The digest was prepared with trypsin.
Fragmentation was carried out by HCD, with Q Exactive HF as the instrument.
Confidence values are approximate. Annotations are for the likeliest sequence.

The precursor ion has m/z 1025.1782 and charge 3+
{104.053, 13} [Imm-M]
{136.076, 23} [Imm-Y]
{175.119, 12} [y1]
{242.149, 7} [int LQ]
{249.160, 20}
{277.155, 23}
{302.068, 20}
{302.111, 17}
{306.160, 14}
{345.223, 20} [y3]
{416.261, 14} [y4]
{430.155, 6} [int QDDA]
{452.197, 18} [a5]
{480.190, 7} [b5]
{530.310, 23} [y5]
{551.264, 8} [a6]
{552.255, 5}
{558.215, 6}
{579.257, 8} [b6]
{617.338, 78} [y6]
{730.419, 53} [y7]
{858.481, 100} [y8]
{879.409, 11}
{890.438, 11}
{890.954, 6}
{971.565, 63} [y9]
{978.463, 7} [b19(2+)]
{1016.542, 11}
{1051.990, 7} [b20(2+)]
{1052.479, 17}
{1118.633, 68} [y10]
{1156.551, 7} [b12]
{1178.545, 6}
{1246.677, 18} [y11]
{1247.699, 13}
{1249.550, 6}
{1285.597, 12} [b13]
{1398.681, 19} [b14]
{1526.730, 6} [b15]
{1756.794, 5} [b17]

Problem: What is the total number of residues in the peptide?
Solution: Peptide length = 29 residues.

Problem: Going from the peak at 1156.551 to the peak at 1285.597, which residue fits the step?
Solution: It works out to 129.046, which fits glutamate (E) (residue mass 129.043).

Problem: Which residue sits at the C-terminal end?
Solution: Arginine, i.e. R.

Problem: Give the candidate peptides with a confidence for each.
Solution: AGMGYVGAAHLQELQDDAQFIQISNAGLR
Confidence: 99%

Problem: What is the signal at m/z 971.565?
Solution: The ion at m/z 971.565 is y9, corresponding to the last 9 residues (IQISNAGLR), charge 1+.

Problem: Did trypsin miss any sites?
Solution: It has none.